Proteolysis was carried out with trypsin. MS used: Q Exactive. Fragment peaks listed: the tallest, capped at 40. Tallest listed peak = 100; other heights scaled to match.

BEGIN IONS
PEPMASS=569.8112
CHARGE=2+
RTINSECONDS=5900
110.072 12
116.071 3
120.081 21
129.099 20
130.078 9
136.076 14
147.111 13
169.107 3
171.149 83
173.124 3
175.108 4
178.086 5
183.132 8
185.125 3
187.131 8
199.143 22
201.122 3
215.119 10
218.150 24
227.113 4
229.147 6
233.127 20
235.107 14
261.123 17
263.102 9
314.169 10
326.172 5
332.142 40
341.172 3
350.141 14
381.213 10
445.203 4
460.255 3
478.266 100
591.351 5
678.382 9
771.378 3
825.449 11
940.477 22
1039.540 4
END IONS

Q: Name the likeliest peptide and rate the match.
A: VVDFSIPYAK, probability 0.99

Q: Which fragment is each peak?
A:
ion	m/z
y1	147.111
y2	218.150
y3	381.213
y4	478.266
y5	591.351
y6	678.382
y7	825.449
y8	940.477
y9	1039.540
b2	199.143
b3	314.169
y2-NH3	201.122
y4-H2O	460.255
a2	171.149
int. PY-CO	233.127
int. FS	235.107
int. PY	261.123
int. DF	263.102
imm(F)	120.081
imm(Y)	136.076

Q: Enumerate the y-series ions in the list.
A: y1, y2, y3, y4, y5, y6, y7, y8 and y9.

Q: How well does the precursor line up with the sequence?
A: The calculated value is m/z 569.8108, and the resulting error is +0.7 ppm.

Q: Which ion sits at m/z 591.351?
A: Peak at m/z 591.351, assigned y5: the last 5 residues (IPYAK), charge 1+.